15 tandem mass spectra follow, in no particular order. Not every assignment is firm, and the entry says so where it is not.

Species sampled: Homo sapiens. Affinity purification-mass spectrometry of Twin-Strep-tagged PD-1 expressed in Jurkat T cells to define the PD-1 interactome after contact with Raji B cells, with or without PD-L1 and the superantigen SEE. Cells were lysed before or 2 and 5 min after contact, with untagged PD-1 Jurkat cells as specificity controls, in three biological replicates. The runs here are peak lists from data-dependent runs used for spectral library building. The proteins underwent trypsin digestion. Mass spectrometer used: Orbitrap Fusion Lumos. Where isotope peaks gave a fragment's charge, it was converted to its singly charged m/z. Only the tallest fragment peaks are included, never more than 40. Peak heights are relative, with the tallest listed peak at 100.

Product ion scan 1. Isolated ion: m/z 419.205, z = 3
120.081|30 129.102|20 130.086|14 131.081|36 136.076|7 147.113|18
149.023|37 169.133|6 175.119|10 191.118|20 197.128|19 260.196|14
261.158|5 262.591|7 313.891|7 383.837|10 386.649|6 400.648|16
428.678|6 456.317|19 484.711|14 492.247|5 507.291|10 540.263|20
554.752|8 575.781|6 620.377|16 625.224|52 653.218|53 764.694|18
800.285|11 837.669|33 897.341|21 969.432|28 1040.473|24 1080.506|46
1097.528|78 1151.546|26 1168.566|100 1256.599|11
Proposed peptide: SANVNEFPVLK with a calcium ion in place of two protons (+37.947 Da); the site is not settled
Certainty: 0.90
Labelled peaks:
mz,ion
147.113,y1
260.196,y2
456.317,y4
492.247,y8^2
1097.528,y9
1168.566,y10
653.218,b6
800.285,b7
897.341,b8
129.102,y1-18
130.086,y1-17
1080.506,y9-17
540.263,y9-18^2
1151.546,y10-17
575.781,y10-18^2
131.081,a2
625.224,a6
169.133,internal PV-28
197.128,internal PV
120.081,immonium F

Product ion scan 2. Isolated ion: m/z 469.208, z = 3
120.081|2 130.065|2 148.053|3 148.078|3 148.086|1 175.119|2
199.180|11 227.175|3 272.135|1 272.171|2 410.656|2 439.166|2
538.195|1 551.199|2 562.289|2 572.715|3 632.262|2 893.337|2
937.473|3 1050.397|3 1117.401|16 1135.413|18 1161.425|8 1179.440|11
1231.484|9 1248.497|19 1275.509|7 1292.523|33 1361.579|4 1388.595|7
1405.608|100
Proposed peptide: LLETESFQMNR + a calcium ion in place of two protons (+37.947 Da) (site open)
Certainty: 0.40
Labelled peaks:
mz,ion
175.119,y1
1050.397,y8
1179.440,y9
1292.523,y10
227.175,b2
272.135,y2-17
1161.425,y9-18
199.180,a2
1405.608,precursor
120.081,immonium F

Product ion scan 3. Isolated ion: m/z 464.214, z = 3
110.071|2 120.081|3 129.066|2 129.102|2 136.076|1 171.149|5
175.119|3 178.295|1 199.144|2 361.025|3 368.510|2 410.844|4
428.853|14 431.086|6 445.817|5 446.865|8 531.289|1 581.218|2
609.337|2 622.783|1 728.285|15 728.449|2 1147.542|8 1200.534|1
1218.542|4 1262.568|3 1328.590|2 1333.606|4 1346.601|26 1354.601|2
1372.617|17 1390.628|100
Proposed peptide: GASDEDLKKAYR with a calcium ion in place of two protons (+37.947 Da) (unlocalised)
Certainty: 0.15
Also possible: GASDEDIKKAYR + a calcium ion in place of two protons (+37.947 Da) (site open), 0.15
These differ only by I and L, which have the same mass.
Labelled peaks under the best match:
mz,ion
175.119,y1
1262.568,y10
1333.606,y11
129.066,b2
622.783,y10-18^2
1390.628,precursor
136.076,immonium Y

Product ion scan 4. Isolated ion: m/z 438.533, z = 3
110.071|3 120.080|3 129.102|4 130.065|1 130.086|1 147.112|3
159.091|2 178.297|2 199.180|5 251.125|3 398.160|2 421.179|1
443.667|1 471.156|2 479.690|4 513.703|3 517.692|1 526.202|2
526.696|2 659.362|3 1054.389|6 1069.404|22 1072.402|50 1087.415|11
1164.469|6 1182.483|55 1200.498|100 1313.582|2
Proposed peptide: ILEQSGEWWK and a calcium ion in place of two protons (+37.947 Da), position not fixed by the fragments
Certainty: 0.40
Labelled peaks:
mz,ion
147.112,y1
479.690,y7^2
1087.415,y8
1200.498,y9
129.102,y1-18
130.086,y1-17
1069.404,y8-18
1182.483,y9-18
199.180,a2
1313.582,precursor
159.091,immonium W

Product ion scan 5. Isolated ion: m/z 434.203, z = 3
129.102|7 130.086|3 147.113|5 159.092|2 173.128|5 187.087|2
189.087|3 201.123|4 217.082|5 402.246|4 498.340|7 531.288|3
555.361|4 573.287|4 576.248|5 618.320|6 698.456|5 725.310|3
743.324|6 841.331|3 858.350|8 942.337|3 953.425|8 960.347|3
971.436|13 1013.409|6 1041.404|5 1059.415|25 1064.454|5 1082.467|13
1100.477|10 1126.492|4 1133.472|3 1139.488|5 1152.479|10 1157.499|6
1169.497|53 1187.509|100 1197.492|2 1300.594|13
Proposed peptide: LSEIDVSSEGVK with a calcium ion in place of two protons (+37.947 Da) (unlocalised)
Certainty: 0.40
Labelled peaks:
mz,ion
147.113,y1
858.350,y8
971.436,y9
1100.477,y10
1187.509,y11
201.123,b2
129.102,y1-18
130.086,y1-17
841.331,y8-17
953.425,y9-18
1082.467,y10-18
1169.497,y11-18
173.128,a2
1300.594,precursor
189.087,internal SE-28
217.082,internal SE

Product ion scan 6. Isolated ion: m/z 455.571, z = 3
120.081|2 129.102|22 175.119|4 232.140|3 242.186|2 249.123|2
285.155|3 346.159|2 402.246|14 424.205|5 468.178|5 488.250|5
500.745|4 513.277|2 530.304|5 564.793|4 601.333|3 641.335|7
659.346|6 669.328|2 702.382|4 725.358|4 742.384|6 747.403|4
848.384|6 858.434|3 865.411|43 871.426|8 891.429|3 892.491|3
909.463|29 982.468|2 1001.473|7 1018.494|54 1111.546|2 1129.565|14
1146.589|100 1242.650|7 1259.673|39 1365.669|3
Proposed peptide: IKFEM(cam)EQNLR
Certainty: 0.35
Labelled peaks:
mz,ion
175.119,y1
402.246,y3
530.304,y4
659.346,y5
424.205,y6^2
242.186,b2
513.277,y4-17
641.335,y5-18
120.081,immonium F

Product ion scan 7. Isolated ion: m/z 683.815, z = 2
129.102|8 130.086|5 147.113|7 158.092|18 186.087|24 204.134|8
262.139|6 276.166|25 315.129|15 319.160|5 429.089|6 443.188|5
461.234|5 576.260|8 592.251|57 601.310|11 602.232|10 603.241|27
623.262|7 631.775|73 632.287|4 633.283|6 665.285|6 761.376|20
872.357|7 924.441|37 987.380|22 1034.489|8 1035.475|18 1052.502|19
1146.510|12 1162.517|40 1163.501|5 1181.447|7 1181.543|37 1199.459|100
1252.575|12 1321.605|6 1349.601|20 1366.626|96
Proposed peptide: NAEQYK(cam)DQADK
Certainty: 0.50
Also possible: NAEQYKD(cam)QADK, 0.25
The site of the modification is ambiguous.
Labelled peaks under the best match:
mz,ion
147.113,y1
262.139,y2
461.234,y4
576.260,y5
761.376,y6
924.441,y7
1052.502,y8
1181.543,y9
1252.575,y10
186.087,b2
315.129,b3
443.188,b4
129.102,y1-18
130.086,y1-17
1034.489,y8-18
1035.475,y8-17
158.092,a2
1366.626,precursor

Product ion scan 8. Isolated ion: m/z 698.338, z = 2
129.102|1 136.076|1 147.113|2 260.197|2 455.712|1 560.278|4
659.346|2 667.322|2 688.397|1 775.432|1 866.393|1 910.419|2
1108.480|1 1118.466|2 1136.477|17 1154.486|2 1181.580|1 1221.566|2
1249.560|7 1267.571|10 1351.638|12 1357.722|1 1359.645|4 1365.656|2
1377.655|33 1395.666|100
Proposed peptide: not identified

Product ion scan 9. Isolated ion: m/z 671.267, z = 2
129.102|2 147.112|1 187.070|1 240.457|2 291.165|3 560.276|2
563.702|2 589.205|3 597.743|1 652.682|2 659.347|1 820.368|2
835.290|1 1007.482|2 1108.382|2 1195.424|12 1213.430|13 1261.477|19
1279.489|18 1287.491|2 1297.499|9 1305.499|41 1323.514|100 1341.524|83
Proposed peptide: EFNKYDTDGSK and a calcium ion in place of two protons (+37.947 Da), position not fixed by the fragments
Certainty: 0.40
Labelled peaks:
mz,ion
147.112,y1
291.165,y3
835.290,b6
1108.382,b9
1195.424,b10
129.102,y1-18
589.205,b10-18^2
1341.524,precursor

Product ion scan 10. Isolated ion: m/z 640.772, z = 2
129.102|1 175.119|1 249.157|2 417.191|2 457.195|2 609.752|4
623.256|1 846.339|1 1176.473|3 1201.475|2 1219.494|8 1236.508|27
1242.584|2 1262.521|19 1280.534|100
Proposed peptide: THEAQIQEMR + a calcium ion in place of two protons (+37.947 Da) (site open)
Certainty: 0.40
Labelled peaks:
mz,ion
175.119,y1
846.339,b7
417.191,y3-18
1280.534,precursor

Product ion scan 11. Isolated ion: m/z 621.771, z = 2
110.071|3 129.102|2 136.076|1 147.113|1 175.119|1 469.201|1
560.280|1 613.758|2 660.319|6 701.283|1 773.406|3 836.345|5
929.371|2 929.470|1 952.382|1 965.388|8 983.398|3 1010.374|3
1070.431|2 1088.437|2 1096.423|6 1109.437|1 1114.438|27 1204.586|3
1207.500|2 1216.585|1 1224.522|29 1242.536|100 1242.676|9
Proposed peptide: ALEQQVEEMK plus a calcium ion in place of two protons (+37.947 Da), site not determined
Certainty: 0.40
Labelled peaks:
mz,ion
147.113,y1
929.371,y7
836.345,b7
965.388,b8
1096.423,b9
129.102,y1-18
1242.536,precursor

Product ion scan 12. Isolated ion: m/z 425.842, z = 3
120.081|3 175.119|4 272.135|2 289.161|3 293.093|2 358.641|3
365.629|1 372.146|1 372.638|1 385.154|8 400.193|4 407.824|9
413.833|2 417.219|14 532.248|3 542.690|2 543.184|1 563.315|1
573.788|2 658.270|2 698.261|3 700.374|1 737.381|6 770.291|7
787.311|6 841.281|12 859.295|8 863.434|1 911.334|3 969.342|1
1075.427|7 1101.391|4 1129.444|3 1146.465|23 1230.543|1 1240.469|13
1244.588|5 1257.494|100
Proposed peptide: EAFNMIDQNR with a calcium ion in place of two protons (+37.947 Da) (unlocalised)
Certainty: 0.90
Labelled peaks:
mz,ion
175.119,y1
289.161,y2
417.219,y3
1075.427,y8
1146.465,y9
859.295,b7
1101.391,b9
272.135,y2-17
400.193,y3-17
911.334,y7-17
1129.444,y9-17
841.281,b7-18
969.342,b8-18
120.081,immonium F

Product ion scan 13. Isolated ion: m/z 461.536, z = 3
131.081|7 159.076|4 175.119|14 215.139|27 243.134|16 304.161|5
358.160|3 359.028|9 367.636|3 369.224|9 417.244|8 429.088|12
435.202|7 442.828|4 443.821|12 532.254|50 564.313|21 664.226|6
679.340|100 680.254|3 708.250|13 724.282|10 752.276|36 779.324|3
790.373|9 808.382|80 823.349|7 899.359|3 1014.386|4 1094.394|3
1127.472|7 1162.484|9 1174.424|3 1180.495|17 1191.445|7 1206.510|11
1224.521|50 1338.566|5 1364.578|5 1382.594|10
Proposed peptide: GTPLDTEVPMER and a calcium ion in place of two protons (+37.947 Da), position not fixed by the fragments
Certainty: 0.90
Labelled peaks:
mz,ion
175.119,y1
304.161,y2
435.202,y3
532.254,y4
1014.386,y8
1127.472,y9
1224.521,y10
159.076,b2
752.276,b7
1206.510,y10-18
131.081,a2
724.282,a7
1382.594,precursor

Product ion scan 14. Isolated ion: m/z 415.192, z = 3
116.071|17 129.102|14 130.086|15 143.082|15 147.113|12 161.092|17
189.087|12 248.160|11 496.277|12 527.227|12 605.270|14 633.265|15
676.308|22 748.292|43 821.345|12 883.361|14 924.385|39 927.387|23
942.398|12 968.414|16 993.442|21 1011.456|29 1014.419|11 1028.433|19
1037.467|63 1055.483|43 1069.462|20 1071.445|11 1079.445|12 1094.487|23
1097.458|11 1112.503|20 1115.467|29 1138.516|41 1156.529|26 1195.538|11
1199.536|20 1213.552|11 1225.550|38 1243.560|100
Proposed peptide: STLVGHDTFTK and a calcium ion in place of two protons (+37.947 Da), position not fixed by the fragments
Certainty: 0.90
Labelled peaks:
mz,ion
147.113,y1
248.160,y2
496.277,y4
942.398,y8
1055.483,y9
1156.529,y10
189.087,b2
748.292,b7
1097.458,b10
129.102,y1-18
130.086,y1-17
116.071,y2-17^2
924.385,y8-18
1037.467,y9-18
1138.516,y10-18
1079.445,b10-18
161.092,a2
1069.462,a10
1243.560,precursor

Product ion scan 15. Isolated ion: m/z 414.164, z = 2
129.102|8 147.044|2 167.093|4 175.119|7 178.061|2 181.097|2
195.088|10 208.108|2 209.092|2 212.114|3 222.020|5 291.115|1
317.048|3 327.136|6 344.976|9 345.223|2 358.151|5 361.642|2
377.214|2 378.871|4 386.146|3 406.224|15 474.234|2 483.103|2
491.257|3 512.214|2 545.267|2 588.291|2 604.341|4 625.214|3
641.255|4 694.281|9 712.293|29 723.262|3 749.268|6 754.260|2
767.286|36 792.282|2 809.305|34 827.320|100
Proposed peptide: DAEEAVR plus a calcium ion in place of two protons (+37.947 Da), site not determined
Certainty: 0.90
Labelled peaks:
mz,ion
175.119,y1
345.223,y3
512.214,y4
641.255,y5
712.293,y6
483.103,b4
694.281,y6-18
827.320,precursor